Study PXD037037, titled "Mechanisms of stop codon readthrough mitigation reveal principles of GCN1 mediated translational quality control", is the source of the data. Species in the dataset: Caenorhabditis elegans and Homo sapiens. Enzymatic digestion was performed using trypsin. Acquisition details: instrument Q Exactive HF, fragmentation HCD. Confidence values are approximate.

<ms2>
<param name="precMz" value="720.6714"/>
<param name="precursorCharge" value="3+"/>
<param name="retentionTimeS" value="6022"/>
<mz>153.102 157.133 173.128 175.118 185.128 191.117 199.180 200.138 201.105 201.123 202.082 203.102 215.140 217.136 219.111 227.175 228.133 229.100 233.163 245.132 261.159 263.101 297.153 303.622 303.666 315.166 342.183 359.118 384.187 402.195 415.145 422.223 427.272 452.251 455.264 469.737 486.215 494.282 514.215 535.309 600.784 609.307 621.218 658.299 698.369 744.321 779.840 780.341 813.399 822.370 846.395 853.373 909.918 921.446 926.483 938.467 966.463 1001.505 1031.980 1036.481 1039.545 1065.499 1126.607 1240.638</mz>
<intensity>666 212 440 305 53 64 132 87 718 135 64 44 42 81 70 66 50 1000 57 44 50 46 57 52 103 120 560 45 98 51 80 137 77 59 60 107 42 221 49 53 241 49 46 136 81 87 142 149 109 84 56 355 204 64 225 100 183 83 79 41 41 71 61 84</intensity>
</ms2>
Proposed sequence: PMLIFAGDDFDVTEDYRR
Confidence: high, 99%
Monoisotopic mass: 2158.9994 Da
Precursor mass error: -3.2 ppm
Share of listed intensity explained: 67%
From protein: Ribosome production factor 2 homolog (RPF2, Q9H7B2)
Protein positions: 141-158
Protein's organism: Homo sapiens
Measured neutral mass: 2158.992 Da
Stretches of unproven order: G7-D8, F10-D11, V12-E14, Y16-R17
Peak assignments:
173.128	internal-VT-28
175.118	y1
191.117	internal-FA-28
199.180	internal-LI-28
201.105	a2
201.123	internal-VT
217.136	internal-ML-28
219.111	internal-FA
227.175	internal-LI
229.100	b2
233.163	internal-IF-28
245.132	internal-ML
261.159	internal-IF
263.101	internal-DF
342.183	b3
359.118	internal-AGDD
427.272	a4
455.264	b4
469.737	y7(2+)
494.282	y3
600.784	y9(2+)
609.307	y4
658.299	y10(2+)
744.321	y12(2+)
779.840	y13(2+)
780.341	y13(2+) 13C
822.370	y6-17
853.373	y14(2+)
909.918	y15(2+)
921.446	y7-17
938.467	y7
966.463	y16(2+)
1031.980	y17(2+)